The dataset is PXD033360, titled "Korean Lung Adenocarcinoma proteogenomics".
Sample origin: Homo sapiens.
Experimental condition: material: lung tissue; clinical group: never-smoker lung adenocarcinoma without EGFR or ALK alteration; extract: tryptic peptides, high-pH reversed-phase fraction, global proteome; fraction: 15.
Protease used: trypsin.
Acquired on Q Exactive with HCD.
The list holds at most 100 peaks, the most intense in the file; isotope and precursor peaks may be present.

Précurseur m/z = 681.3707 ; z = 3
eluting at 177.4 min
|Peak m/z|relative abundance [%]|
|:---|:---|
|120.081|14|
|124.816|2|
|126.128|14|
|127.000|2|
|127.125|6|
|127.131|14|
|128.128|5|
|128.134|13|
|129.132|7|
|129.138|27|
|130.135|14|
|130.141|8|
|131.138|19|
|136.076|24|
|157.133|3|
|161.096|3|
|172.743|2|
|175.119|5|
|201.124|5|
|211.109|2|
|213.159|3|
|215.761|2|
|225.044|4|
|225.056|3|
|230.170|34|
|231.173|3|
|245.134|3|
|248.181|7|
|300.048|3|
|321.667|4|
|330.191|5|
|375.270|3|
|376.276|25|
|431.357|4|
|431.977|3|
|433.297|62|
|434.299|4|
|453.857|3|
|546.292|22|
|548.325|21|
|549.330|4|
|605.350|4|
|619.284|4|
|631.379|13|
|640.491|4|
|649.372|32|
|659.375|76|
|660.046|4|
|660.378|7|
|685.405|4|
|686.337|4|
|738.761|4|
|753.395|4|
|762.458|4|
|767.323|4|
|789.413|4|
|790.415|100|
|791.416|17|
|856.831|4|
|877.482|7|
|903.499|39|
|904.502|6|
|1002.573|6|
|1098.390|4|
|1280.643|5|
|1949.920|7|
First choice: [+229.1629]-GAMGIMLVYDITN[+0.9840]GK[+229.1629], 0.99
Chemical formula: C85[13C]8H154N18[15N]2O26S2
Theoretical neutral mass: 2041.0994 Da
Precursor error: -4.4 ppm
Source protein: Ras-related protein Rab-10 (RAB10, P61026)
Location: 81-95
Measured neutral mass: 2041.090 Da
Stretches of unproven order: G1-G4
Assigned peaks: 376.276 is y1, 433.297 is y2, 548.325 is y3, 649.372 is y4, 762.458 is y5, 877.482 is y6, 546.292 is b4, 659.375 is b5, 790.415 is b6, 903.499 is b7, 1002.573 is b8, 631.379 is a5, 213.159 is int LV, 136.076 is Y immonium, 230.170 is intact tag, 126.128 is reporter ion, 127.125 is reporter ion, 127.131 is reporter ion, 128.128 is reporter ion, 128.134 is reporter ion, 129.132 is reporter ion, 129.138 is reporter ion, 130.135 is reporter ion, 130.141 is reporter ion, 131.138 is reporter ion, 231.173 is intact tag M+1, 434.299 is y2 M+1, 549.330 is y3 M+1, 660.378 is b5 M+1, 791.416 is b6 M+1, 904.502 is b7 M+1